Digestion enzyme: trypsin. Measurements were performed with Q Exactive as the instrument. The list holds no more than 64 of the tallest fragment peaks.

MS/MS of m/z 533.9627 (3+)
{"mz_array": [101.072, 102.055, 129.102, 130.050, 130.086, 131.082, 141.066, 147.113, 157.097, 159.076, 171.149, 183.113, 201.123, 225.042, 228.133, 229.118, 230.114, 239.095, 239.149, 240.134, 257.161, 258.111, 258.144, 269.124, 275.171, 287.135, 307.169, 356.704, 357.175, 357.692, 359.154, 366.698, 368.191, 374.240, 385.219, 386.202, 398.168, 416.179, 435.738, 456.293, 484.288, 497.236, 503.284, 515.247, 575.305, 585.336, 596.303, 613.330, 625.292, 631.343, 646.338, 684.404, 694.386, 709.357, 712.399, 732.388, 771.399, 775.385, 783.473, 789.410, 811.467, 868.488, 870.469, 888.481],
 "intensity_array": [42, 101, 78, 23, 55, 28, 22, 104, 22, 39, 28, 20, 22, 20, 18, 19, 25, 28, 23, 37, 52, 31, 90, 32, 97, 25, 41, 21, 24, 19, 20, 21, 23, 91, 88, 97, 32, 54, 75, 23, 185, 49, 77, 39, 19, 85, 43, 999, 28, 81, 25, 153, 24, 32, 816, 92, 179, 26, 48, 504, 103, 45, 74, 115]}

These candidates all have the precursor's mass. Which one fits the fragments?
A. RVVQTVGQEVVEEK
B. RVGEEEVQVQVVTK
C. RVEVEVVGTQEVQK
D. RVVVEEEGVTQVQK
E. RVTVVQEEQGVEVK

C fits best.

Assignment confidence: 99%
Ions assigned:
y1 147.113
y2 275.171
y3 374.240
y4 503.284
y5 631.343
y6 732.388
y6²⁺ 366.698
y7 789.410
y8 888.481
b3 385.219
b4 484.288
b5 613.330
b5²⁺ 307.169
b6 712.399
b6²⁺ 356.704
b7 811.467
b8 868.488
y1-H2O 129.102
y1-NH3 130.086
y2-H2O 257.161
y2-NH3 258.144
y6-H2O²⁺ 357.692
y7-H2O 771.399
y7-H2O²⁺ 386.202
y8-H2O 870.469
y8-H2O²⁺ 435.738
b2-NH3 239.149
b3-NH3 368.191
b5-NH3 596.303
b6-H2O 694.386
a4 456.293
a5 585.336
a6 684.404
a7 783.473
GT-CO internal 131.082
GT-H2O internal 141.066
VG internal 157.097
GT internal 159.076
VE-CO internal 201.123
VQ internal 228.133
VE internal 229.118
TQ internal 230.114
QE internal 258.111
GTQ-H2O internal 269.124
GTQ internal 287.135
QEV internal 357.175
TQE internal 359.154
GTQE internal 416.179
imm Q 101.072
imm E 102.055